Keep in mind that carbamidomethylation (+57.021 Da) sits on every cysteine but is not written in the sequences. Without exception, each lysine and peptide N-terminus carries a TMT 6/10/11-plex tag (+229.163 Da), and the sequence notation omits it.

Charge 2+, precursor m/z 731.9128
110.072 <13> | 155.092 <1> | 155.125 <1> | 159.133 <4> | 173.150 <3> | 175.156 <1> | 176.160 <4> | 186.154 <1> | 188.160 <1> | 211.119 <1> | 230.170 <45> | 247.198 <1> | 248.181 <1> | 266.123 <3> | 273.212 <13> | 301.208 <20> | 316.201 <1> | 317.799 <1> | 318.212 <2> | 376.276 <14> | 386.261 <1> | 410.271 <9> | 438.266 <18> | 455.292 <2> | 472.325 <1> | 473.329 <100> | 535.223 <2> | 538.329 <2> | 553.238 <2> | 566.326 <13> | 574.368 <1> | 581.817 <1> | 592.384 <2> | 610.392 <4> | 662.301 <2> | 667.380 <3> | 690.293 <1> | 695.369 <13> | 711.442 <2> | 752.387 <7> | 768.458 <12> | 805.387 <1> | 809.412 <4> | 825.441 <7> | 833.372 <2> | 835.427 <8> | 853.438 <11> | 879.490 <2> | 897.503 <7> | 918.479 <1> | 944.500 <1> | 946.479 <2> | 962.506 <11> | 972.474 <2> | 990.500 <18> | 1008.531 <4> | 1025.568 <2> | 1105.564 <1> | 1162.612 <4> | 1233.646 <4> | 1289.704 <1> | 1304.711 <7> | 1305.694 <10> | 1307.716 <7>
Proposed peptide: AHQEGTHPK
Est. probability: 0.99
PTMs: only the fixed ones
Elemental formula: C58[13C]8H105N17[15N]2O18
Mass error: +1.1 ppm
Order taken from the database: none
Identified fragments:
110.072 <13> "immonium H" | 155.092 <1> "n/a" | 155.125 <1> "n/a" | 159.133 <4> "n/a" | 173.150 <3> "n/a" | 175.156 <1> "n/a" | 176.160 <4> "n/a" | 186.154 <1> "n/a" | 188.160 <1> "n/a" | 211.119 <1> "n/a" | 230.170 <45> "cleaved tag" | 247.198 <1> "n/a" | 248.181 <1> "n/a" | 266.123 <3> "n/a" | 273.212 <13> "a1" | 301.208 <20> "b1" | 316.201 <1> "n/a" | 317.799 <1> "n/a" | 318.212 <2> "n/a" | 376.276 <14> "y1" | 386.261 <1> "n/a" | 410.271 <9> "a2" | 438.266 <18> "b2" | 455.292 <2> "n/a" | 472.325 <1> "n/a" | 473.329 <100> "y2" | 535.223 <2> "n/a" | 538.329 <2> "a3" | 553.238 <2> "n/a" | 566.326 <13> "b3" | 574.368 <1> "n/a" | 581.817 <1> "y8++" | 592.384 <2> "n/a" | 610.392 <4> "y3" | 662.301 <2> "n/a" | 667.380 <3> "n/a" | 690.293 <1> "n/a" | 695.369 <13> "b4" | 711.442 <2> "y4" | 752.387 <7> "b5" | 768.458 <12> "y5" | 805.387 <1> "n/a" | 809.412 <4> "n/a" | 825.441 <7> "a6" | 833.372 <2> "n/a" | 835.427 <8> "b6-H2O" | 853.438 <11> "b6" | 879.490 <2> "y6-H2O" | 897.503 <7> "y6" | 918.479 <1> "n/a" | 944.500 <1> "n/a" | 946.479 <2> "n/a" | 962.506 <11> "a7" | 972.474 <2> "b7-H2O" | 990.500 <18> "b7" | 1008.531 <4> "y7-NH3" | 1025.568 <2> "y7" | 1105.564 <1> "n/a" | 1162.612 <4> "y8" | 1233.646 <4> "n/a" | 1289.704 <1> "n/a" | 1304.711 <7> "n/a" | 1305.694 <10> "n/a" | 1307.716 <7> "n/a"

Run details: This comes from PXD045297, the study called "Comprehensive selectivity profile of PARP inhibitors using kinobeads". The origin of the sample is Homo sapiens. The sample: material: lysate mix of HEK293, K-562, HepG2 cells and placenta; method: kinobeads pull-down, TMT labelled. For digestion, trypsin was used.